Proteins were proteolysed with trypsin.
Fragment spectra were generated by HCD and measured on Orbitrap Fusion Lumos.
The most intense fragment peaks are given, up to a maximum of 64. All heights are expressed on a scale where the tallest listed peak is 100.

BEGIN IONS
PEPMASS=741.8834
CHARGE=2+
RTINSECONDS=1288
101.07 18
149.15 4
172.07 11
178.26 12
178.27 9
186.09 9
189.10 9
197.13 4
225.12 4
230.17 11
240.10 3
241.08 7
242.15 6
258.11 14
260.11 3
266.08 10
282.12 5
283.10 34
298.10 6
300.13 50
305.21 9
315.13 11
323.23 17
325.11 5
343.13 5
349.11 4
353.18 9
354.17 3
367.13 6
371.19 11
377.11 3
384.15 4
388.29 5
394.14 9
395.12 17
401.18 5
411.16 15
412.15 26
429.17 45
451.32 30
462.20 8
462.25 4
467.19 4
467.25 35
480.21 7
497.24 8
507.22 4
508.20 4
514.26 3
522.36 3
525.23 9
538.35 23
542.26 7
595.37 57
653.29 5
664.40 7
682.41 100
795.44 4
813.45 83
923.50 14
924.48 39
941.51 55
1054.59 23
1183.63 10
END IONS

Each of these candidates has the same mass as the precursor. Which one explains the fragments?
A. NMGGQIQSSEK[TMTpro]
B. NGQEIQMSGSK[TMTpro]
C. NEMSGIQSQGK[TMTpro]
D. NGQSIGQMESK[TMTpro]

Answer: B
Compare the matched b and y ions: 1 for A, 12 for B, 1 for C and 5 for D.

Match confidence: 0.99
Annotation: imm(Q) (101.07); b2+ (172.07); GQ internal (186.09); QE-H2O internal (240.10); IQ internal (242.15); QE internal (258.11); QM internal (260.11); b3-H2O+ (282.12); b3-NH3+ (283.10); b3+ (300.13); tag ion (305.21); GQE internal (315.13); QEI-H2O internal (353.18); QEI internal (371.19); a4+ (401.18); b4-H2O+ (411.16); b4-NH3+ (412.15); b4+ (429.17); y1+ (451.32); y6-H2O++ (462.25); a5+ (514.26); b5-NH3+ (525.23); y2+ (538.35); b5+ (542.26); y3+ (595.37); b6-NH3+ (653.29); y4-H2O+ (664.40); y4+ (682.41); y5-H2O+ (795.44); y5+ (813.45); y6-H2O+ (923.50); y6-NH3+ (924.48); y6+ (941.51); y7+ (1054.59); y8+ (1183.63)